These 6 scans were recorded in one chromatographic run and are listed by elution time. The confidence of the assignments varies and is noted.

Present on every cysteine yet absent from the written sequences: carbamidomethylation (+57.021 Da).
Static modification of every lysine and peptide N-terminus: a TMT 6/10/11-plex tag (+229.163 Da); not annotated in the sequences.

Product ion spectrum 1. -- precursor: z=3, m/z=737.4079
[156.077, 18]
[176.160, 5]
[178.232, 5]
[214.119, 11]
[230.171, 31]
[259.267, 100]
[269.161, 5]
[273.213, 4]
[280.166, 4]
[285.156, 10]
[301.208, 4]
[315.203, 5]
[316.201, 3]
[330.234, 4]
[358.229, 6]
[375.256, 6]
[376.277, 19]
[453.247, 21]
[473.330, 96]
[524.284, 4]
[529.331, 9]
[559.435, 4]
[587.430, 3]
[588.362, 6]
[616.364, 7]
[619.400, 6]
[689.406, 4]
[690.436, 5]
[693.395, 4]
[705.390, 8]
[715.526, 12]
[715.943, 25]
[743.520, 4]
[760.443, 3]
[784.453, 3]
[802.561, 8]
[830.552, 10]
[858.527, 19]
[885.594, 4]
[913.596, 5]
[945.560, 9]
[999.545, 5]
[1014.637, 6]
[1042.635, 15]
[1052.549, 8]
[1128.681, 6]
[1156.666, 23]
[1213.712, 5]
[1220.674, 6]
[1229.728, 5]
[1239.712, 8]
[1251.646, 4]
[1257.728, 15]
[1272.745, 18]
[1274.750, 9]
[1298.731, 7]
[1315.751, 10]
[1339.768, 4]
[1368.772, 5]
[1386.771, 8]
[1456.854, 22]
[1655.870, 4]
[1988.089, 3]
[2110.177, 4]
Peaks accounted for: y(1) +K (376.277), y(2) +P (473.330), y(3) +D (588.362), y(4) +T (689.406), y(5) +A (760.443), b(1) +K (587.430), b(3) +GV (743.520), b(4) +S (830.552), b(7) +M[+15.9949]EN (1220.674), b(5)-CH4SO (913.596), b(6)-CH4SO (1042.635), b(8)-CH4SO (1257.728), a(1) (559.435), a(3) (715.526), a(4) (802.561), intact tag (230.171)
Peptide: KGVSM[+15.9949]ENTQATDPK picked at isotope +1
Match confidence: secure
Modifications: oxidation on M5
Source protein: Spore germination protein KC (gerKC, P49941)

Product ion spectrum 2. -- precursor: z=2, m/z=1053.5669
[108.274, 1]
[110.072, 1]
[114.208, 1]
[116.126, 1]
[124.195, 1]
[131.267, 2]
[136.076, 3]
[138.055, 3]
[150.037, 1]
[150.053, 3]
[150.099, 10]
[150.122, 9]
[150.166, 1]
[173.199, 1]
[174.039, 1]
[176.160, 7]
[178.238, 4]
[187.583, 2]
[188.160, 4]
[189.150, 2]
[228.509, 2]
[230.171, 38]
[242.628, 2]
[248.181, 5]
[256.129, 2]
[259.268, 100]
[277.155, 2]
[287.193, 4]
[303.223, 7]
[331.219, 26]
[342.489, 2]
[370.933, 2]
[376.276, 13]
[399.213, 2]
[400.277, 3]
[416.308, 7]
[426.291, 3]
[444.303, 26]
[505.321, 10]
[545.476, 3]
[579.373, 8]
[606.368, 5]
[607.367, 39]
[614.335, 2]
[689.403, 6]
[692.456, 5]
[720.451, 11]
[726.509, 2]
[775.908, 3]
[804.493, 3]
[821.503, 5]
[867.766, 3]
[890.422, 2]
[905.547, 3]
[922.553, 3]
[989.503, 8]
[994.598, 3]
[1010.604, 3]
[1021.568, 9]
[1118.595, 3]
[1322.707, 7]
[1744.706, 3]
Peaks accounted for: y(1) +K (376.276), y(2) +E (505.321), y(3) +T (606.368), b(1) +T (331.219), b(2) +L (444.303), b(3) +Y (607.367), b(4) +I (720.451), b(5) +T (821.503), b(6) +T (922.553), y(4)-CH4SO (689.403), y(8)-CH4SO (1118.595), b(2)-H2O (426.291), a(1) (303.223), a(2) (416.308), a(3) (579.373), a(4) (692.456), immonium Y (136.076), intact tag (230.171)
Peptide: TLYITTATEQM[+15.9949]TEK picked at isotope +2
Match confidence: secure
Modifications: oxidation on M11
Source protein: Putative sugar lactone lactonase YvrE (yvrE, O34940)

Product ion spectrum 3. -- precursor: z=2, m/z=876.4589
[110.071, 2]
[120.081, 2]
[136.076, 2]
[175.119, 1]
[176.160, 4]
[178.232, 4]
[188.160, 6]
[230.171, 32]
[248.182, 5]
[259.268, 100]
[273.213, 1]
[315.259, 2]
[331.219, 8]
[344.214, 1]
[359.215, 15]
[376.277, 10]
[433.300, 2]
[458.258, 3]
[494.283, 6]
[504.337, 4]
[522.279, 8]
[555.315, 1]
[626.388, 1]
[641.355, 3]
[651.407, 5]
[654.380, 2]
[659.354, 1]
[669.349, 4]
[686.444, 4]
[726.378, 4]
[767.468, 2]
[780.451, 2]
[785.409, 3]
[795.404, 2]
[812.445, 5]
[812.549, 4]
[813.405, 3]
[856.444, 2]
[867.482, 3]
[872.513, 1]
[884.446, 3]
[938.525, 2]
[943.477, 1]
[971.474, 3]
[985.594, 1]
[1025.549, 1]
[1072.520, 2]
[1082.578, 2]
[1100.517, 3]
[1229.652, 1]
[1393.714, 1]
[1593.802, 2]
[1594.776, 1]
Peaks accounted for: y(1) +K (376.277), y(2) +Q (504.337), y(3) +F (651.407), y(4) +E (780.451), y(5) +S (867.482), y(6) +A (938.525), y(7) +S (1025.549), y(8) +G (1082.578), y(9) +F (1229.652), b(1) +E (359.215), b(2) +Y (522.279), b(3) +F (669.349), b(4) +G (726.378), b(5) +S (813.405), b(6) +A (884.446), b(7) +S (971.474), b(8) +E (1100.517), a(1) (331.219), a(2) (494.283), a(3) (641.355), a(5) (785.409), a(6) (856.444), a(7) (943.477), a(8) (1072.520), immonium F (120.081), immonium Y (136.076), intact tag (230.171)
Peptide: EYFGSASEFQK picked at isotope +1
Match confidence: secure
Modifications: only the fixed ones
Source protein: GMP reductase (guaC, O05269)

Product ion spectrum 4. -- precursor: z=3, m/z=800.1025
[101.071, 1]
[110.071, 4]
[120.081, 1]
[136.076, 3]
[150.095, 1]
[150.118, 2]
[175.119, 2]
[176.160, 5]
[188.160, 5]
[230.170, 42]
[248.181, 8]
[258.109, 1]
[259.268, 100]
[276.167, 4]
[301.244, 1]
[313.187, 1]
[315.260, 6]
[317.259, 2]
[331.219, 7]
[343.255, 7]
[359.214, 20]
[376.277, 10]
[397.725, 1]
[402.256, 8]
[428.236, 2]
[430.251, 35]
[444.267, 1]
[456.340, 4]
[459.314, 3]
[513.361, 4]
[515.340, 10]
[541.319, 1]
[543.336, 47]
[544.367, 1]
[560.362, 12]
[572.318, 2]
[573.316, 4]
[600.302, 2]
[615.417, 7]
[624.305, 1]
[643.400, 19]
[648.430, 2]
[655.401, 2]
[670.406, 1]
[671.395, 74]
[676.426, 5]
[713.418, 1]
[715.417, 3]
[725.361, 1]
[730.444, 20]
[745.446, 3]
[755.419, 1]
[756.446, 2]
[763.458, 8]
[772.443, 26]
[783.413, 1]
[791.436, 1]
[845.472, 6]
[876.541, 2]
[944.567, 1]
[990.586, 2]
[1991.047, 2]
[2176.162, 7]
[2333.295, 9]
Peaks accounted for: y(1) +K (376.277), y(4)++ +DRM[+15.9949] (397.725), b(1) +L (343.255), b(2) +L (456.340), b(3) +G (513.361), b(4) +Y (676.426), b(5) +S (763.458), b(6) +I (876.541), b(7) +N (990.586), y(2)-CH4SO (459.314), y(3)-CH4SO (615.417), y(4)-CH4SO (730.444), y(5)-CH4SO (845.472), y(15)-CH4SO (1991.047), b(5)-H2O (745.446), a(1) (315.260), a(4) (648.430), immonium Q (101.071), immonium Y (136.076), intact tag (230.170)
Peptide: LLGYSINQQIEN[+0.9840]DRM[+15.9949]K picked at isotope +1
Match confidence: outside chance
Also possible: LLGYSINQQIENDRM[+15.9949]K picked at isotope +2 - outside chance; LLGYSINQ[+0.9840]QIENDRM[+15.9949]K picked at isotope +1 - outside chance; LLGYSINQQ[+0.9840]IENDRM[+15.9949]K picked at isotope +1 - outside chance
Either deamidation, or the instrument picked a heavier isotope.
Source protein: Global transcriptional regulator CodY (codY, P39779)

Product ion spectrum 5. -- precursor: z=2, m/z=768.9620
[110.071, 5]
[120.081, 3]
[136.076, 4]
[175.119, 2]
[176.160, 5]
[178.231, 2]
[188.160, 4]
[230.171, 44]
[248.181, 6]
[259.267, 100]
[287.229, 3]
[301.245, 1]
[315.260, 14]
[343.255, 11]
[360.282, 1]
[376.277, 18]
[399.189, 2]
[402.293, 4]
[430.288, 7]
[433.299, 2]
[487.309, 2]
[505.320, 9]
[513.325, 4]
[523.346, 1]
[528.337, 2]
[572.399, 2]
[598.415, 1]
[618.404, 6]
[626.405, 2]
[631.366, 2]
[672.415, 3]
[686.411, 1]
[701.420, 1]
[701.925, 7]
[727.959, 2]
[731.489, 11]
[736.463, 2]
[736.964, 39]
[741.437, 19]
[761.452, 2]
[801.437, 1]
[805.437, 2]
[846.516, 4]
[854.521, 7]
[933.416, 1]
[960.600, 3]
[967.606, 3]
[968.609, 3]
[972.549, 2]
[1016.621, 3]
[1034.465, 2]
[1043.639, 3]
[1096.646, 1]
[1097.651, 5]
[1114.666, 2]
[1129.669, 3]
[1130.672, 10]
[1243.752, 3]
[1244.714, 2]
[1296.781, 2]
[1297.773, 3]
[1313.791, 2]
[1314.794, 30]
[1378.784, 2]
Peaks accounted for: y(1) +K (376.277), y(2) +E (505.320), y(3) +L (618.404), y(4) +L (731.489), y(5) +D (846.516), b(1) +I (343.255), b(2) +S (430.288), b(5) +M[+15.9949]LD (805.437), y(2)-H2O (487.309), y(8)-CH4SO (1129.669), b(3)-CH4SO (513.325), b(4)-CH4SO (626.405), b(5)-CH4SO (741.437), b(6)-CH4SO (854.521), b(7)-CH4SO (967.606), b(8)-CH4SO (1096.646), a(1) (315.260), a(2) (402.293), parent-CH4SO++ (736.463), intact tag (230.171), parent-CH4SO++ M+1 (736.964), b(7)-CH4SO M+1 (968.609), b(8)-CH4SO M+1 (1097.651), y(8)-CH4SO M+1 (1130.672)
Peptide: ISM[+15.9949]LDLLEK picked at isotope +1
Match confidence: secure
Modifications: oxidation on M3
Source protein: Bifunctional cytochrome P450/NADPH--P450 reductase 1 (cypD, O08394)

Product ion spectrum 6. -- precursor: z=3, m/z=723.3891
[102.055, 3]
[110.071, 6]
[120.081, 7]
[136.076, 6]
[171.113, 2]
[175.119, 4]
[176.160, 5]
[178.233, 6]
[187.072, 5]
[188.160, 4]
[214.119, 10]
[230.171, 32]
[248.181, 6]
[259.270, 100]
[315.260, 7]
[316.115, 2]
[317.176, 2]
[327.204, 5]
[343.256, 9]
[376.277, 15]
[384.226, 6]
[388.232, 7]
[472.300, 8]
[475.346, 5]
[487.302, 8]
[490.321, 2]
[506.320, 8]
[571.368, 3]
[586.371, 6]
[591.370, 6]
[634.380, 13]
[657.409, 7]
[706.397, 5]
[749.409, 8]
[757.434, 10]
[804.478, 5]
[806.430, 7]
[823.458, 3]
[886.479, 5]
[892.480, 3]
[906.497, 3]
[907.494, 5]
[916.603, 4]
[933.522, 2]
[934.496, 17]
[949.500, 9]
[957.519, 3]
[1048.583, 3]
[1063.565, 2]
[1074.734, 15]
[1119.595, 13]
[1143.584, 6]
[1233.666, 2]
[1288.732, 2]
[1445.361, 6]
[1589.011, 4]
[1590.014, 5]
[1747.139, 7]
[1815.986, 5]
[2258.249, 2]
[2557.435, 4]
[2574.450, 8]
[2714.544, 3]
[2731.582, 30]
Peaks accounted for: y(1) +R (175.119), y(4) +GVG (388.232), y(5) +V (487.302), y(6) +V (586.371), y(7) +A (657.409), y(8) +F (804.478), y(9) +E (933.522), y(11) +GE (1119.595), b(1) +L (343.256), b(2) +Y (506.320), b(3) +Q (634.380), b(4) +N[+0.9840] (749.409), b(5) +G (806.430), b(6) +Q (934.496), a(1) (315.260), a(6) (906.497), int GVG (214.119), int GEE (316.115), int AVVG (327.204), immonium E (102.055), immonium F (120.081), immonium Y (136.076), intact tag (230.171), a(6) M+1 (907.494)
Peptide: LYQN[+0.9840]GQIGEEFAVVGVGR picked at isotope +2
Match confidence: probable
Modifications: deamidation on N4
Source protein: Glucose-6-phosphate 1-dehydrogenase (zwf, P54547)

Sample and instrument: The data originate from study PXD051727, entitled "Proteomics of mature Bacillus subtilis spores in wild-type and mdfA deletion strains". The sample is from Bacillus subtilis PY79. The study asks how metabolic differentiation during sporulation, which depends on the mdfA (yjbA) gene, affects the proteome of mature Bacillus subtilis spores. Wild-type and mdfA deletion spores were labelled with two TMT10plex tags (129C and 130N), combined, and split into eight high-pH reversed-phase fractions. Sample details: strain: PY79; material: mature spores; extract: high pH reversed-phase peptide fraction; fraction: 4. Protease: trypsin. The measurements were made on Orbitrap Fusion.